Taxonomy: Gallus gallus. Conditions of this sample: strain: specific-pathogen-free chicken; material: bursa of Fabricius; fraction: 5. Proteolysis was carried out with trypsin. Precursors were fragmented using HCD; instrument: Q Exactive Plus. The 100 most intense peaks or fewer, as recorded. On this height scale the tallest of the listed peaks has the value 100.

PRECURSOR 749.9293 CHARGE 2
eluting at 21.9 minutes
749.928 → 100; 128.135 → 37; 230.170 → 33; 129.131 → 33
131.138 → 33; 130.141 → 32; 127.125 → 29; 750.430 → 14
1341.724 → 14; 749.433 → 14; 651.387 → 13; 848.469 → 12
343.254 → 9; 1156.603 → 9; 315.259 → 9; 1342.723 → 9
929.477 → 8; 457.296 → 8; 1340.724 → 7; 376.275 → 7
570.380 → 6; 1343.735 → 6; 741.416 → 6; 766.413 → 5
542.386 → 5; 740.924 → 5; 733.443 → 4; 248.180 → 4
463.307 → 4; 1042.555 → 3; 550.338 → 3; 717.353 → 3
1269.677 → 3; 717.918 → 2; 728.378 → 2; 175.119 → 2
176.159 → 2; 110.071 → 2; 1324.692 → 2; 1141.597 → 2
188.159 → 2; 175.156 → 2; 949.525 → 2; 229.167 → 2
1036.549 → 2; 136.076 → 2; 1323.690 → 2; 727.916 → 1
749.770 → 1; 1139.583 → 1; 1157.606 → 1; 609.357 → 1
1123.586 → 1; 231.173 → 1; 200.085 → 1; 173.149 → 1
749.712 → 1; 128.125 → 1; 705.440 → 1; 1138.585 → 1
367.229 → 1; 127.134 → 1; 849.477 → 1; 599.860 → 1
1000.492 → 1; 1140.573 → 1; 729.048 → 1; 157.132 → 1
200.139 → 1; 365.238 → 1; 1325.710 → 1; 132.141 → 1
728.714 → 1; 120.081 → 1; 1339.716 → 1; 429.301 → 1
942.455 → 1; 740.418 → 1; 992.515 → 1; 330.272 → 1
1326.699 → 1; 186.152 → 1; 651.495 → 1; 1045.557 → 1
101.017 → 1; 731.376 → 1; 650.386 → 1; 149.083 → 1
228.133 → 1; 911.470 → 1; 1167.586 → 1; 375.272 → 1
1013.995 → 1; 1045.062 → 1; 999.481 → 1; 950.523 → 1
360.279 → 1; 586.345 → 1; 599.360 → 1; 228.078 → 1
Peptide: (tmt)-INLYDTSSK(tmt) (prob. 0.99)
PTMs: a TMT 6/10/11-plex tag on the N-terminus and a TMT 6/10/11-plex tag on K9; Chemical formula: C61[13C]8H113N13[15N]2O21; Theoretical neutral mass: 1497.8445 Da; Error: -0.3 ppm; Intensity explained: 80%; Bonds covered: 8 of 8; Observed mass: 1497.844 Da; Stretches of unproven order: none
What each peak is: 749.928: precursor(2+); 128.135: reporter; 230.170: tag ion; 129.131: reporter; 131.138: reporter; 130.141: reporter; 127.125: reporter; 750.430: precursor(2+)+i; 651.387: y4; 848.469: b5; 343.254: b1; 1156.603: y8; 315.259: a1; 929.477: y6; 457.296: b2; 376.275: y1; 570.380: b3; 741.416: precursor-NH3(2+); 766.413: y5; 542.386: a3; 740.924: precursor-H2O(2+); 733.443: b4; 463.307: y2; 1042.555: y7; 550.338: y3; 949.525: b6; 1036.549: b7; 136.076: Imm-Y; 1139.583: y8-NH3; 1157.606: y8+i; 1123.586: b8; 231.173: tag ion+i; 128.125: reporter; 1138.585: y8-H2O; 127.134: reporter; 849.477: b5+i; 200.139: NL-CO internal; 132.141: reporter+i; 429.301: a2; 228.133: NL internal; 911.470: y6-H2O; 950.523: b6+i